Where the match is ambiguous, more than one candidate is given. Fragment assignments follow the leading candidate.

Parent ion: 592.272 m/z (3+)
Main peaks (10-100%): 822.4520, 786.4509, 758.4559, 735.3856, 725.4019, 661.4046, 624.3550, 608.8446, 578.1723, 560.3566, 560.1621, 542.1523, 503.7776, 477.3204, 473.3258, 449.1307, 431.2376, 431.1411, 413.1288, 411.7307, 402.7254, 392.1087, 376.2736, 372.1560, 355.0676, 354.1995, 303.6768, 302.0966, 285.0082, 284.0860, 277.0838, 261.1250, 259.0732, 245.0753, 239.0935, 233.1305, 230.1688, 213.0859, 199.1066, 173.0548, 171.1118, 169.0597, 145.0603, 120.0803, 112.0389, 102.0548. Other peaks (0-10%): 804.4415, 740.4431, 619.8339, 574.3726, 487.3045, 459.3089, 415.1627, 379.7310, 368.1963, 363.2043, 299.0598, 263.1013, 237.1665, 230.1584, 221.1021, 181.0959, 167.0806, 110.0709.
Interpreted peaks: a1 102.0548 | immonium F 120.0803 | internal-GD-CO 145.0603 | b2-H2O 169.0597 | internal-PT-CO 171.1118 | internal-GD 173.0548 | internal-PT-H2O 181.0959 | internal-PT 199.1066 | internal-DP 213.0859 | y2-H2O++ 230.1584 | whole tag 230.1688 | internal-M[Oxidation]I-CO 233.1305 | internal-DE 245.0753 | internal-EM[Oxidation]-H2O 259.0732 | internal-M[Oxidation]I 261.1250 | internal-FD 263.1013 | internal-EM[Oxidation] 277.0838 | b3-H2O 284.0860 | b3 302.0966 | y3-H2O++ 303.6768 | y4-H2O++ 354.1995 | y4++ 363.2043 | y1 376.2736 | y5-CH4SO++ 379.7310 | internal-DEM[Oxidation] 392.1087 | y5-H2O++ 402.7254 | y5++ 411.7307 | b4-H2O 413.1288 | b4 431.1411 | internal-GDEM[Oxidation] 449.1307 | y2-H2O 459.3089 | y2 477.3204 | b5-H2O 560.1621 | y3-CH4SO 560.3566 | b5 578.1723 | y3 624.3550 | y4-CH4SO 661.4046 | y4 725.4019 | y5-CH4SO 758.4559 | y5-H2O 804.4415 | y5 822.4520
Top candidate: [Acetyl]-SGDEM[Oxidation]IFDPTM[Oxidation]TK[TMT6plex]
Certainty: secure, 99%
Mods: acetylation on the N-terminus, oxidation on M5, oxidation on M11 and a TMT 6/10/11-plex tag on K13
Monoisotopic mass: 1773.8004 Da
Matched intensity: 73%
Protein: Eukaryotic translation initiation factor 2 subunit 2 (eif2s2, Q6NY78)
Location: 2-14
Protein's organism: Danio rerio

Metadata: The sample was sourced from Danio rerio. The peptides result from digestion with trypsin. Instrument: Q Exactive Plus; fragmentation: HCD.